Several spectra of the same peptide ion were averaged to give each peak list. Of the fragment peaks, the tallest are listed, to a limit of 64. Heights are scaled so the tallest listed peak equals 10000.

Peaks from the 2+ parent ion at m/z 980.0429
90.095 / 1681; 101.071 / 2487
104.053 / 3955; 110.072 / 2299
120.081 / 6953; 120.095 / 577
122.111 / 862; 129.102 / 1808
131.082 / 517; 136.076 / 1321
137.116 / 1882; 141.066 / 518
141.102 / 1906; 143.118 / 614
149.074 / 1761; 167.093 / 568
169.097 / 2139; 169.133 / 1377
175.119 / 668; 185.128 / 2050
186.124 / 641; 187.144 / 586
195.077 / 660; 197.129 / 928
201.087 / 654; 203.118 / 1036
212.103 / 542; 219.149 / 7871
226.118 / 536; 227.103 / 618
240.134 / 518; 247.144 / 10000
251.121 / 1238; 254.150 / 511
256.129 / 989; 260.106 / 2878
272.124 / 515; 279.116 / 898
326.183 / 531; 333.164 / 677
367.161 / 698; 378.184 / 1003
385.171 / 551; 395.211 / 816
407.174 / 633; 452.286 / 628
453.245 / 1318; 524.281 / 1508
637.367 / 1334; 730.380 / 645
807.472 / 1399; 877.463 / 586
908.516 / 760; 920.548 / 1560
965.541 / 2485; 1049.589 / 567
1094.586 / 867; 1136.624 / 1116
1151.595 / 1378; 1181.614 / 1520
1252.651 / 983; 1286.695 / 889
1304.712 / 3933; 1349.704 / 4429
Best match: PVTIVGLQPEEGSSIPGIR[Label:13C(6)15N(4)]
Reliability: low, 60%
Lower-ranked matches: none of these [low, 40%]
Assigned peaks:
90.095 / 1681 [unknown]; 101.071 / 2487 [imm. Q]
104.053 / 3955 [unknown]; 110.072 / 2299 [unknown]
120.081 / 6953 [unknown]; 120.095 / 577 [unknown]
122.111 / 862 [unknown]; 129.102 / 1808 [unknown]
131.082 / 517 [unknown]; 136.076 / 1321 [unknown]
137.116 / 1882 [unknown]; 141.066 / 518 [unknown]
141.102 / 1906 [unknown]; 143.118 / 614 [unknown]
149.074 / 1761 [unknown]; 167.093 / 568 [unknown]
169.097 / 2139 [unknown]; 169.133 / 1377 [a2]
175.119 / 668 [unknown]; 185.128 / 2050 [y1]
186.124 / 641 [unknown]; 187.144 / 586 [unknown]
195.077 / 660 [unknown]; 197.129 / 928 [b2]
201.087 / 654 [unknown]; 203.118 / 1036 [unknown]
212.103 / 542 [unknown]; 219.149 / 7871 [unknown]
226.118 / 536 [unknown]; 227.103 / 618 [unknown]
240.134 / 518 [unknown]; 247.144 / 10000 [unknown]
251.121 / 1238 [unknown]; 254.150 / 511 [unknown]
256.129 / 989 [unknown]; 260.106 / 2878 [unknown]
272.124 / 515 [unknown]; 279.116 / 898 [unknown]
326.183 / 531 [unknown]; 333.164 / 677 [unknown]
367.161 / 698 [unknown]; 378.184 / 1003 [unknown]
385.171 / 551 [unknown]; 395.211 / 816 [unknown]
407.174 / 633 [unknown]; 452.286 / 628 [y4]
453.245 / 1318 [unknown]; 524.281 / 1508 [unknown]
637.367 / 1334 [unknown]; 730.380 / 645 [unknown]
807.472 / 1399 [unknown]; 877.463 / 586 [unknown]
908.516 / 760 [unknown]; 920.548 / 1560 [unknown]
965.541 / 2485 [unknown]; 1049.589 / 567 [unknown]
1094.586 / 867 [unknown]; 1136.624 / 1116 [unknown]
1151.595 / 1378 [y11]; 1181.614 / 1520 [unknown]
1252.651 / 983 [unknown]; 1286.695 / 889 [unknown]
1304.712 / 3933 [unknown]; 1349.704 / 4429 [unknown]

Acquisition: Sampled organism(s): Escherichia coli. Precursors were fragmented using HCD.